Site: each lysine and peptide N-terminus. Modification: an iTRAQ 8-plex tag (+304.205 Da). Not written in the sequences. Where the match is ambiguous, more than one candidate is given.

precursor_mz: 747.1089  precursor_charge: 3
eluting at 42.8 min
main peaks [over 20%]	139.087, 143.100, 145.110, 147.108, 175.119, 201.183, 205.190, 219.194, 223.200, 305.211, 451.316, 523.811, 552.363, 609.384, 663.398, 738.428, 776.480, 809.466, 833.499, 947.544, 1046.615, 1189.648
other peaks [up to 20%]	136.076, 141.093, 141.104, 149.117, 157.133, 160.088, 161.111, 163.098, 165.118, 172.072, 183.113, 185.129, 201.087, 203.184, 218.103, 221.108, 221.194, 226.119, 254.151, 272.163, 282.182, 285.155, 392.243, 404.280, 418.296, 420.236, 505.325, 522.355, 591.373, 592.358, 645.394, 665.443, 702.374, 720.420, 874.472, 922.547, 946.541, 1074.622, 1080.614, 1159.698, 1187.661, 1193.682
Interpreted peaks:
ion	m/z
y1 +K	451.316
y2 +T	552.363
y3 +G	609.384
y4 +E	738.428
y5 +A	809.466
y6 +L	922.547
y8 +SA	1080.614
b1 +S	392.243
b2 +L	505.325
b3 +S	592.358
b4 +A	663.398
b5 +L	776.480
b6 +G	833.499
b7 +N	947.544
b8 +V	1046.615
b9 +I	1159.698
y3-H2O	591.373
y4-H2O	720.420
b4-H2O	645.394
int(AL-CO)	157.133
int(GN)	172.072
int(AL)	185.129
int(AE)	201.087
int(LGN)	285.155
tag ion	305.211
Hits:
1. SLSALGNVISALAEGTK, probability 99%
Formula: C84[13C]14H171N25[15N]2O31
Calculated monoisotopic mass: 2238.3045 Da
Error: +0.2 ppm
Explained intensity: 51%
Bonds covered: 15 of 16
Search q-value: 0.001
Order not shown by the fragments: S10-A11

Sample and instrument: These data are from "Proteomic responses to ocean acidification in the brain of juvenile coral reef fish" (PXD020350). Taxon: Acanthochromis polyacanthus. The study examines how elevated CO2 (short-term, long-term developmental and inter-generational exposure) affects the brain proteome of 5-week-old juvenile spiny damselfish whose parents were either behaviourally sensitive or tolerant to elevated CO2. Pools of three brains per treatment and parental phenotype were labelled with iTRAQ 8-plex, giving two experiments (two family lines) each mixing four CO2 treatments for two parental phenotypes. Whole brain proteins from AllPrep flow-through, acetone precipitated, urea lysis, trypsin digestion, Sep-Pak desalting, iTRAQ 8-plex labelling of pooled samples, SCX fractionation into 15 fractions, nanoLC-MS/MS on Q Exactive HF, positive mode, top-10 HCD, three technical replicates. Conditions of this sample: material: whole brain; time: juvenile, 5 weeks old; extract: protein, tryptic peptides, SCX fractionated; mixed channels: control and elevated CO2 (short-term, long-term, inter-generational) for sensitive and tolerant parental phenotypes. The proteins were cleaved with trypsin. The peptides were measured on Q Exactive HF.